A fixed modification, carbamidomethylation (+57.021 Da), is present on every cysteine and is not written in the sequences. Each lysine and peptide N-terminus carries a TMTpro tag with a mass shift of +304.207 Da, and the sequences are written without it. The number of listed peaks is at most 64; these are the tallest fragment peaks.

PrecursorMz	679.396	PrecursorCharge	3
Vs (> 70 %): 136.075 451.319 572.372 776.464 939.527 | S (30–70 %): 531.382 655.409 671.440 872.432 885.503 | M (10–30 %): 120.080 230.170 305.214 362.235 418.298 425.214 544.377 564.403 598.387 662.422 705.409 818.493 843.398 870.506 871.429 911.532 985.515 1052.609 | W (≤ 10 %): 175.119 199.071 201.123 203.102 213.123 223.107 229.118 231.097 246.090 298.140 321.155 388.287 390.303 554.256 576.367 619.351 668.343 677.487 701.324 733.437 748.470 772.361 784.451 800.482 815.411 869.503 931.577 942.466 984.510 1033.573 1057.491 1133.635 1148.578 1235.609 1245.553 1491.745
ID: LIMNYLVTEGFK (0.99)
PTMs: only the fixed ones | Formula: C83[13C]14H156N16[15N]4O24S | Matched intensity: 52% | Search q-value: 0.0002 | Protein match: Glucose-induced degradation protein 8 homolog (Gid8, Q9D7M1) | Species: Mus musculus | Observed mass: 2035.166 Da | Stretches of unproven order: none
Peak labels:
120.08	Imm-F
136.08	Imm-Y
201.12	int VT
203.10	int TE-CO
231.10	int TE
246.09	int MN
305.21	intact tag
390.30	a1
418.30	b1
451.32	y1
531.38	b2
598.39	y2
655.41	y3
662.42	b3
748.47	a4
776.46	b4
784.45	y4
885.50	y5
911.53	a5
939.53	b5
1052.61	b6
Apparently also in the isolation window: GPIVESYIGFIESYR (3+, m/z 678.70): y1 175.12, y3 425.21, y4 554.26, b3 572.37, b4 671.44, b5 800.48, y7 871.43, y8 984.51

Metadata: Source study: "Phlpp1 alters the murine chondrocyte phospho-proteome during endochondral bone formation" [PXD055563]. The sample comes from Mus musculus. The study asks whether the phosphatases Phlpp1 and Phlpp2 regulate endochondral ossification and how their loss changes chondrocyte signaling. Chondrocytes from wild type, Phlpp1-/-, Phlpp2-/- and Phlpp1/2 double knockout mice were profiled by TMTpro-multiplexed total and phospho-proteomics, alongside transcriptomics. Sample details: material: chondrocytes; extract: total protein (unenriched); fraction: 12. Digested with trypsin. Spectrometer: Orbitrap Fusion Lumos.